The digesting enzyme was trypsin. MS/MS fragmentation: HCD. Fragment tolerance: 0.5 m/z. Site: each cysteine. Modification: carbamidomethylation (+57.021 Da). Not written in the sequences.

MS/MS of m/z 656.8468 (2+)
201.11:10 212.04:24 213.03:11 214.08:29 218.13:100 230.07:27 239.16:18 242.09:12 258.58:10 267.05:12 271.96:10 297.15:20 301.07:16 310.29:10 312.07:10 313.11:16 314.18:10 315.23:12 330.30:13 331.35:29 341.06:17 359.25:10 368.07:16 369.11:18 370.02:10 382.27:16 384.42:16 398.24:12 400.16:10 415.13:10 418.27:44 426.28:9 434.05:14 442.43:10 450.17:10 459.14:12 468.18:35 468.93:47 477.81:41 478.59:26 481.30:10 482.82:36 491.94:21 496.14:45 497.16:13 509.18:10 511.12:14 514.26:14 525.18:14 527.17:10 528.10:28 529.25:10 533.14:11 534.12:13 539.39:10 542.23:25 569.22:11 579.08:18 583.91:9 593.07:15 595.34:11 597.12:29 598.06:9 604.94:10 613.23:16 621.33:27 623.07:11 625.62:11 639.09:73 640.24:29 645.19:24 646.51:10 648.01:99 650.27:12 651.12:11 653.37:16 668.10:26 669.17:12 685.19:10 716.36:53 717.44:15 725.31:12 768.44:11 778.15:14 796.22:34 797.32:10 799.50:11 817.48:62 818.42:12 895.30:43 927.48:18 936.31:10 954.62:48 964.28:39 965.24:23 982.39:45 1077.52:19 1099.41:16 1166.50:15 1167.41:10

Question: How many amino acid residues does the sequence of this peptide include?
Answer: Number of residues: 14.

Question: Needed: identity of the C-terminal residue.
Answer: K, lysine.

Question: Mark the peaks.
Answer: 218.13 y2+ +AK | 331.35 y3+ +L | 418.27 y4+ +S | 645.19 y7+ +GAV | 716.36 y8+ +A | 817.48 y9+ +T | 954.62 y10+ +H | 477.81 y10++ | 230.07 b3+ +AGT | 496.14 b5+ +EH | 597.12 b6+ +T | 668.10 b7+ +A | 725.31 b8+ +G | 796.22 b9+ +A | 895.30 b10+ +V | 982.39 b11+ +S | 1166.50 b13+ +LA | 212.04 b3-H2O+ | 341.06 b4-H2O+ | 579.08 b6-H2O+ | 650.27 b7-H2O+ | 1077.52 b12-H2O+ | 468.18 a5+ | 569.22 a6+ | 648.01 p-H2O++ | 497.16 b5+ 13C | 598.06 b6+ 13C | 669.17 b7+ 13C | 717.44 y8+ 13C | 797.32 b9+ 13C | 818.42 y9+ 13C | 1167.41 b13+ 13C

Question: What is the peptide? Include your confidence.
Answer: AGTEHTAGAVSLAK
Confidence: very high
Runners-up: none

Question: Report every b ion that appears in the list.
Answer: b3, b5, b6, b7, b8, b9, b10, b11 and b13.

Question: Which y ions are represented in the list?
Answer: y2, y3, y4, y7, y8, y9 and y10.

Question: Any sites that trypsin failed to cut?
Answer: No.

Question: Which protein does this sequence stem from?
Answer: Putative cysteine desulfurase IscS 2 (iscS2, O34874), residues 235 to 248.